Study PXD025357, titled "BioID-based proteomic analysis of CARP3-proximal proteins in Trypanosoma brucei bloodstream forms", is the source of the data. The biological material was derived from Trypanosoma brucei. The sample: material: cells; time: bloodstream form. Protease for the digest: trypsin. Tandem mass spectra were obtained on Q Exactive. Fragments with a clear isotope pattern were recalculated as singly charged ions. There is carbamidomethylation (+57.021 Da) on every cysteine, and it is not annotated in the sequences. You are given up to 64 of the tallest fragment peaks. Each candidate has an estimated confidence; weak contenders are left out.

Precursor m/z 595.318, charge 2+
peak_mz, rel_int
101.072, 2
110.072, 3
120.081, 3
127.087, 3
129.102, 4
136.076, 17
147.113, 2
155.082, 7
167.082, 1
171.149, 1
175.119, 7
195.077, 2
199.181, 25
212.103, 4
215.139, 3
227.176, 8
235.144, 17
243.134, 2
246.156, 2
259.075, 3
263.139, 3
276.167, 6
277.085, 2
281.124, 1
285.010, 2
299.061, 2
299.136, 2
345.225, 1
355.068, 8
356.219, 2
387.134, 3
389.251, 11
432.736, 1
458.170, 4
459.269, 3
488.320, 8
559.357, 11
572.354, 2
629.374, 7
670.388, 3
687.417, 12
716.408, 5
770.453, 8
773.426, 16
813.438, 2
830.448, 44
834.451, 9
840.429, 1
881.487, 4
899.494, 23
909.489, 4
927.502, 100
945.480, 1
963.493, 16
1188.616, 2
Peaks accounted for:
y10	927.50
y9	830.45
immonium Y	136.08
a2	235.14
y8	773.43
y6	629.37
internal-PG	155.08
y1	175.12
y7	716.41
y10-H2O	909.49
internal-PGG	212.10
internal-PG-CO	127.09
b2	263.14
y4	459.27
internal-PGGS	299.14
y2	246.16
y5	572.35
y3	345.23
What it could be:
#1 YVPGGSGLNVAR | high, 99%
Modifications: none; Matched intensity: 55%; Cleavages seen: 10 of 11; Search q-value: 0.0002; Observed mass: 1188.621 Da